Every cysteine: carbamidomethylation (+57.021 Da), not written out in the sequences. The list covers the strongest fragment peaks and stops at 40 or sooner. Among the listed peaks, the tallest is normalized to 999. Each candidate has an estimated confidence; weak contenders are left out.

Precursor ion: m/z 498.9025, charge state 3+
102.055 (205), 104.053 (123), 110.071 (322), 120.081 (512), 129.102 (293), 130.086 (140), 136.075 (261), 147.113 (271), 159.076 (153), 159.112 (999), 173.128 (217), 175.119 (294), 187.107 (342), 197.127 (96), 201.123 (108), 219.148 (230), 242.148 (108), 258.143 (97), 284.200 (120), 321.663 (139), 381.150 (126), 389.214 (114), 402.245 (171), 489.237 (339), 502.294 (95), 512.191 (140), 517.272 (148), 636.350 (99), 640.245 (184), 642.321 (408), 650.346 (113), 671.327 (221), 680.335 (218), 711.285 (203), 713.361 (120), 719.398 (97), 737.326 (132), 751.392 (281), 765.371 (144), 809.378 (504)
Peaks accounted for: 104.053 is imm. M, 110.071 is imm. H, 129.102 is y(1)-H2O, 130.086 is y(1)-NH3, 147.113 is y(1), 381.150 is b(4), 512.191 is b(5), 640.245 is b(7), 671.327 is y(5), 711.285 is b(8)
Top candidate: HAGDMAGAIMQQHK - 90%
Modified residues: none | Monoisotopic mass: 1493.6868 Da | Mass error: -0.7 ppm | Explained intensity: 23% | Backbone bonds with an ion: 6 of 13 | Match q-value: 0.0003 | Measured neutral mass: 1493.686 Da

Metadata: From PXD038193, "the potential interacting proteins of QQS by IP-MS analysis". The biological material was derived from Arabidopsis thaliana. Sample conditions: material: anthers; time: flower stage 12-15; genotype: wild type; extract: anti-FLAG immunoprecipitation. The digestion used trypsin. Acquisition: HCD on LTQ.